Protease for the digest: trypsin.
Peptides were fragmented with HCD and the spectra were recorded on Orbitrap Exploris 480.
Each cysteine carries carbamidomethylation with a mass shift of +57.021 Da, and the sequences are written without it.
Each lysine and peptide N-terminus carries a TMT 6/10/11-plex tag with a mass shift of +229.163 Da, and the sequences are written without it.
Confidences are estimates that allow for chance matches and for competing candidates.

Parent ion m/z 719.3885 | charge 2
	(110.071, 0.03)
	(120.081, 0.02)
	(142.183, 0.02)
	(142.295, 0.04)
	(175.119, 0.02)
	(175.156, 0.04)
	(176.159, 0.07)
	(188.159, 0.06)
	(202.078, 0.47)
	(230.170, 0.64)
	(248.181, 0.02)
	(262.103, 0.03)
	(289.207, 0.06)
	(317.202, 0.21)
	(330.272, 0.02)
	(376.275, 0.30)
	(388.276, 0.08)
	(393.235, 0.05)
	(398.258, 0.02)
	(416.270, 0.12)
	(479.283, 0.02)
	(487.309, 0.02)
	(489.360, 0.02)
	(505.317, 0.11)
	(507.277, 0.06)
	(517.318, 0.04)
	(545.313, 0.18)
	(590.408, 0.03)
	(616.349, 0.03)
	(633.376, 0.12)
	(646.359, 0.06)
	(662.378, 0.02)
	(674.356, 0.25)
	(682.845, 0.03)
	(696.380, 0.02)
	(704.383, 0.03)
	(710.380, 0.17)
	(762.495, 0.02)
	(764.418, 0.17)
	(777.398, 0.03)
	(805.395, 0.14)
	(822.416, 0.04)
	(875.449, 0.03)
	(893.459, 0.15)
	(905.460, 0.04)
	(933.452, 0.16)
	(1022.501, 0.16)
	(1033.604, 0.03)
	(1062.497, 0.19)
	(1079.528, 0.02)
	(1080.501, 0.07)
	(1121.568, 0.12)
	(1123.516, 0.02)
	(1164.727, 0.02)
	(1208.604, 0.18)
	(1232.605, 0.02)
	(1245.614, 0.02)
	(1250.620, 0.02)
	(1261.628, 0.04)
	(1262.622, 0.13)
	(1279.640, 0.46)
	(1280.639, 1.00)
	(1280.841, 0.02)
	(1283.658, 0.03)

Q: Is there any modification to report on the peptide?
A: No, nothing to report.

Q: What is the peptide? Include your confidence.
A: SVEEMQEK, confident, 99%

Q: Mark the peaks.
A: 230.170 (tag ion) | 376.275 (y1) | 674.356 (b4) | 317.202 (b1) | 1062.497 (b7) | 545.313 (b3) | 764.418 (y4) | 710.380 (prec-H2O++) | 1022.501 (y6) | 933.452 (b6) | 893.459 (y5) | 805.395 (b5) | 416.270 (b2) | 633.376 (y3) | 1121.568 (y7) | 505.317 (y2) | 388.276 (a2) | 646.359 (a4) | 289.207 (a1) | 517.318 (a3) | 905.460 (a6) | 875.449 (y5-H2O) | 616.349 (y3-NH3) | 777.398 (a5) | 398.258 (b2-H2O) | 487.309 (y2-H2O)

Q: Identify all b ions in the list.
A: b1, b2, b3, b4, b5, b6 and b7.

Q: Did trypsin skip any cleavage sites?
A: It has none.

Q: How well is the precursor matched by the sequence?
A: Theoretical m/z 719.3866; mass error +2.6 ppm.

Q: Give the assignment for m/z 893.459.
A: Peak m/z 893.459 -> y5: the last 5 residues (EMQEK), charge 1+.